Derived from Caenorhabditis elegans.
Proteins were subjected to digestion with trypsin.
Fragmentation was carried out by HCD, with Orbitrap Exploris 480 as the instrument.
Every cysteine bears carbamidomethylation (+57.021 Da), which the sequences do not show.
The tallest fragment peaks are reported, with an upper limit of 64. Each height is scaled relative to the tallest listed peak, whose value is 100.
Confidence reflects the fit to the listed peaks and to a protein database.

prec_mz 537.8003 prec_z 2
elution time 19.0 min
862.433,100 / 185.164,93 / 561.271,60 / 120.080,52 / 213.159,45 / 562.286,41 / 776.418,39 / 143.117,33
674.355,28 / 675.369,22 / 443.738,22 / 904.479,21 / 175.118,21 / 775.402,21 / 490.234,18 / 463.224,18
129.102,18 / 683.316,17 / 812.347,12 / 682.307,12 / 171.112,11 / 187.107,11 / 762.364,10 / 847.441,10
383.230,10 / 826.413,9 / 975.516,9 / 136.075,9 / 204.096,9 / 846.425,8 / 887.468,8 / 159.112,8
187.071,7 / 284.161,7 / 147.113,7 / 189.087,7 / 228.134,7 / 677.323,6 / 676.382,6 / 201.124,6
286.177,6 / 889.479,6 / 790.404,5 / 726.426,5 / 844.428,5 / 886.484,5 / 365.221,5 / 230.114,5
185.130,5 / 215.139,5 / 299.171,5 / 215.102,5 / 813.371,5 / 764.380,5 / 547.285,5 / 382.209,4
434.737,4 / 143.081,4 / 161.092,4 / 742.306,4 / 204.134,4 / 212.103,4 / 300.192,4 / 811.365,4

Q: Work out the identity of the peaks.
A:
y1 +R	175.118
y5	490.234
y6 +A	561.271
y7 +I	674.355
y8 +T	775.402
y9 +S	862.433
y10 +L	975.516
b2 +VL	213.159
b3 +S	300.192
y9-H2O	844.428
b4-H2O	383.230
a2	185.164
internal ST-CO	161.092
internal ST	189.087
internal LS	201.124
internal TI	215.139
internal TIA	286.177

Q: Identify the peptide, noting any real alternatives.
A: VLSTIASNGGR
Conf.: high
Alternatives: none in contention